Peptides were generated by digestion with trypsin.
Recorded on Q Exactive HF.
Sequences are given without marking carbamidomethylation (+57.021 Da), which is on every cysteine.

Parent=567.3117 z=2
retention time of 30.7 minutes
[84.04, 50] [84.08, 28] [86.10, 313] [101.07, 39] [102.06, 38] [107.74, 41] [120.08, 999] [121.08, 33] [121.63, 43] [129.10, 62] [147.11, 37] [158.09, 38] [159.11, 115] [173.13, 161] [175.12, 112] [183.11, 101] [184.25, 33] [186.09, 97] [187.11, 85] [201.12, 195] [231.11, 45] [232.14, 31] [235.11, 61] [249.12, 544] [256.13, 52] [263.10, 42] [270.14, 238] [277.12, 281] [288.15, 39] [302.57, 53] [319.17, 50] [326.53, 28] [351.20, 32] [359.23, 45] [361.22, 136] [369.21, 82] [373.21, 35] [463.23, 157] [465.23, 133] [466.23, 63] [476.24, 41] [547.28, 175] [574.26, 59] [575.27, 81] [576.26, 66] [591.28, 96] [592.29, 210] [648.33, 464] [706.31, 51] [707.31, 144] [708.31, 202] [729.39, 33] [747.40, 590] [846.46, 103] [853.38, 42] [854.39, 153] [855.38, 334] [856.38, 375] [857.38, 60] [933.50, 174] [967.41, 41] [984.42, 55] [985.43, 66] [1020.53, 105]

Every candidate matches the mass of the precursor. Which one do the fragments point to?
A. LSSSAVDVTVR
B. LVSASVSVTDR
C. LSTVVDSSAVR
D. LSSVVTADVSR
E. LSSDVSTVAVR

Candidate D, LSSVVTADVSR.

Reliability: very high
Fragment annotation:
imm. L/I 86.10
y1-NH3 158.09
a2 173.13
y1 175.12
b2-H2O 183.11
b2 201.12
b3-H2O 270.14
b3 288.15
y3 361.22
b4-H2O 369.21
y4 476.24
y5 547.28
y6 648.33
y7-H2O 729.39
y7 747.40
y8 846.46
y9 933.50
y10 1020.53